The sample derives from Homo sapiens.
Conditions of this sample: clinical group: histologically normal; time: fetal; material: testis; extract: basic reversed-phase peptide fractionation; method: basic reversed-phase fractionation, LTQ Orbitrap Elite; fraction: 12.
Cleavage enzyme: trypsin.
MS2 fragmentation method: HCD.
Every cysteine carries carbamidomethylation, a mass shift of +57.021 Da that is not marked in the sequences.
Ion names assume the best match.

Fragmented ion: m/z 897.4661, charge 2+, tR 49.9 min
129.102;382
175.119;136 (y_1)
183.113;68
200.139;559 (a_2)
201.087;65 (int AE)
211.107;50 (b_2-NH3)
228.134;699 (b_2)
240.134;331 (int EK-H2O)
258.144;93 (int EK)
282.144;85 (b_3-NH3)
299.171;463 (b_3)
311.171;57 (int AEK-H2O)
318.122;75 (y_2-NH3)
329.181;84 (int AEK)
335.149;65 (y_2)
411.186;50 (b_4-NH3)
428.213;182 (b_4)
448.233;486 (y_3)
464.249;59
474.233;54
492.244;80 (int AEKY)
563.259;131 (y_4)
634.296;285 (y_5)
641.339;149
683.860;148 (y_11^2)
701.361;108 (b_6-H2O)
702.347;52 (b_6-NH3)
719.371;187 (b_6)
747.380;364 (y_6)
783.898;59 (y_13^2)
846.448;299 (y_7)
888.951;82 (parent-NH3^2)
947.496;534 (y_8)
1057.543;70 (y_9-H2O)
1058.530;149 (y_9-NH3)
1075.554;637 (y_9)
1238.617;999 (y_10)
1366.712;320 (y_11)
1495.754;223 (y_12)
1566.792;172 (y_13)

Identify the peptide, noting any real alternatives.
NLAEKYQTVIADICR
Reliability: 0.99

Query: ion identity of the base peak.
Ion: y_10. m/z: 1238.617. Corresponds to the last 10 residues (YQTVIADICR), charge 1+.

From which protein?
Squalene synthase (FDFT1, P37268), residues 134 to 148.